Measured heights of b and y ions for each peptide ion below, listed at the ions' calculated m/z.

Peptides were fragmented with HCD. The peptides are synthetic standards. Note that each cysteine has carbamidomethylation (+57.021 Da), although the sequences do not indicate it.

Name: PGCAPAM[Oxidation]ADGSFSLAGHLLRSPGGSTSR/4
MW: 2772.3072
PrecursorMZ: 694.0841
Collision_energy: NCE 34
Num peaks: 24
155.081 39 b2
175.119 42 y1
315.112 42 b3
386.149 58 b4
423.234 11 y12 3+
483.202 6 b5
503.615 8 y15 3+
509.275 14 y10 2+
532.625 10 y16 3+
554.239 36 b6
565.817 22 y11 2+
634.347 18 y12 2+
661.326 16 y7
662.858 78 y13 2+
698.376 93 y14 2+
701.275 11 b7
754.918 36 y15 2+
796.729 21 y24 3+
798.434 100 y16 2+
871.968 36 y17 2+
915.484 29 y18 2+
943.995 51 y19 2+
1001.509 34 y20 2+
1037.027 32 y21 2+

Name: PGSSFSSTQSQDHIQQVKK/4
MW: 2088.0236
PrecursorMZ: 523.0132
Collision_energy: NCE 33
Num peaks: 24
147.113 22 y1
155.081 13 b2
242.114 13 b3
275.208 17 y2
329.146 25 b4
374.276 4 y3
440.772 9 y7 2+
476.214 34 b5
480.592 7 y12 3+
498.285 13 y8 2+
502.335 5 y4
562.315 7 y9 2+
563.246 13 b6
605.831 100 y10 2+
630.393 11 y5
650.278 4 b7
669.860 33 y11 2+
720.384 39 y12 2+
743.477 7 y6
763.900 24 y13 2+
807.416 8 y14 2+
880.536 10 y7
995.563 4 y8
1210.654 3 y10

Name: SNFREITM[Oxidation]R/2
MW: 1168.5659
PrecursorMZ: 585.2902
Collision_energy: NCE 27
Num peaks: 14
175.119 100 y1
202.082 59 b2
349.151 13 b3
411.219 12 y6 2+
423.202 36 y3
484.753 22 y7 2+
505.252 26 b4
536.286 76 y4
541.774 9 y8 2+
634.294 44 b5
665.329 41 y5
747.378 51 b6
848.426 42 b7
995.461 60 b8

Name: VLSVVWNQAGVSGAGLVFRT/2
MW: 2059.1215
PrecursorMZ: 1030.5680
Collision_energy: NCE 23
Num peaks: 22
213.160 18 b2
276.167 17 y2
300.192 18 b3
399.260 44 b4
423.235 25 y3
498.329 28 b5
522.303 19 y4
692.409 14 y6
781.907 27 y15 2+
798.451 11 b7
820.468 35 y8
831.442 21 y16 2+
907.500 97 y9
997.547 10 b9
1006.568 16 y10
1063.589 100 y11
1134.627 79 y12
1240.668 10 b12
1262.685 50 y13
1376.728 49 y14
1562.807 79 y15
1661.876 36 y16

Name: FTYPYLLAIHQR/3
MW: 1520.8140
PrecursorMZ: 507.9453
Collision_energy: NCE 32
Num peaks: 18
175.119 11 y1
220.622 8 y3 2+
249.123 32 b2
303.178 16 y2
312.682 7 y5 2+
369.224 13 y6 2+
412.187 1 b3
425.767 16 y7 2+
440.236 41 y3
507.298 20 y8 2+
553.320 43 y4
555.825 91 y9 2+
624.358 100 y5
637.356 25 y10 2+
737.442 96 y6
850.526 74 y7
1013.589 43 y8
1110.642 19 y9

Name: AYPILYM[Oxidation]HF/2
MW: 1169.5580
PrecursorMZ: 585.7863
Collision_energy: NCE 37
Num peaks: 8
166.086 68 y1
235.108 13 b2
303.145 100 y2
450.181 20 y3
613.244 23 y4
726.328 53 y5
839.412 24 y6
936.465 8 y7

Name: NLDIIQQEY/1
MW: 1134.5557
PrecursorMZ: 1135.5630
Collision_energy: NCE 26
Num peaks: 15
182.081 4 y1
228.134 28 b2
311.124 8 y2
343.161 45 b3
439.182 16 y3
456.245 100 b4
567.241 40 y4
569.329 50 b5
680.325 24 y5
697.388 32 b6
793.409 4 y6
825.446 31 b7
908.436 2 y7
954.489 34 b8
1021.520 1 y8

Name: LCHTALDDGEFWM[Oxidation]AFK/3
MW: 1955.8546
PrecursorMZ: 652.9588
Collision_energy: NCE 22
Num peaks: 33
147.113 22 y1
294.181 15 y2
349.670 15 y5 2+
365.218 18 y3
406.192 17 b7 2+
423.204 71 y6 2+
463.705 26 b8 2+
487.726 3 y7 2+
492.216 13 b9 2+
512.254 24 y4
516.236 8 y8 2+
556.737 70 b10 2+
573.750 8 y9 2+
583.266 12 b5
630.272 22 b11 2+
631.263 3 y10 2+
696.350 17 b6
698.333 88 y5
723.311 3 b12 2+
723.324 3 y12 2+
796.829 8 b13 2+
811.377 18 b7
832.348 14 b14 2+
845.401 100 y6
905.882 15 b15 2+
926.404 15 b8
974.444 11 y7
983.425 14 b9
1031.466 13 y8
1112.468 47 b10
1146.492 9 y9
1259.536 11 b11
1261.519 3 y10

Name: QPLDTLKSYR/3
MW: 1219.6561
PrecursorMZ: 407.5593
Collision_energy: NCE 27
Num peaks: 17
175.119 7 y1
213.111 1 y3 2+
226.119 1 b2
277.158 15 y4 2+
333.700 10 y5 2+
338.182 7 y2
384.224 54 y6 2+
425.214 79 y3
441.738 100 y7 2+
498.280 77 y8 2+
523.779 1 b9 2+
546.806 10 y9 2+
553.309 61 y4
666.393 11 y5
767.441 6 y6
882.468 4 y7
995.552 1 y8

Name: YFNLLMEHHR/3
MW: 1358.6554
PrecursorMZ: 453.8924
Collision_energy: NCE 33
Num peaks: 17
175.119 36 y1
225.122 7 y3 2+
289.643 3 y4 2+
311.139 11 b2
312.178 25 y2
355.164 20 y5 2+
411.706 27 y6 2+
425.182 5 b3
449.237 40 y3
468.248 15 y7 2+
525.269 12 y8 2+
578.279 42 y4
598.803 10 y9 2+
709.320 100 y5
822.404 73 y6
935.488 14 y7
1049.531 3 y8